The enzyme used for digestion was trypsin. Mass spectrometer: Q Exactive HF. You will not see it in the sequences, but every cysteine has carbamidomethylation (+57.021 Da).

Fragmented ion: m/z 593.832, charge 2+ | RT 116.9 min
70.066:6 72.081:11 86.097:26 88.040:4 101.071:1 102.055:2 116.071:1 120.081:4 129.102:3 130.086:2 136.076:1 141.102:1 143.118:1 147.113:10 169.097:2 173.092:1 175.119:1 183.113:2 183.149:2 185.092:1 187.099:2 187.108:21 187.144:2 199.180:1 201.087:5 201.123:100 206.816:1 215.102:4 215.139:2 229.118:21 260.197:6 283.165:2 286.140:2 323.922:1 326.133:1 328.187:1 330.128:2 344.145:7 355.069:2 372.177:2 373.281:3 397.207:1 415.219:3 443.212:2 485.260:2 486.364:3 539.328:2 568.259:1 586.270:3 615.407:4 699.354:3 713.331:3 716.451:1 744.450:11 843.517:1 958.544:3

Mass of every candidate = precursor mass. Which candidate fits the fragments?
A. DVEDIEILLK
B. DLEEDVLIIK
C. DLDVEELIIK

Answer: C, DLDVEELIIK. b and y ions matched to peaks: 8 for A, 6 for B and 11 for C.

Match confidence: 0.99
Marked peaks: y1 147.11; y2 260.20; y3 373.28; y4 486.36; y5 615.41; y6 744.45; y7 843.52; y8 958.54; b2 229.12; b3 344.15; b4 443.21; y1-18 129.10; y1-17 130.09; b3-18 326.13; a1 88.04; a2 201.12; a4 415.22; int DV-28 187.11; int DV 215.10; int LDV 328.19; int EEL 372.18; int EELI 485.26; imm V 72.08; imm L/I 86.10; imm E 102.06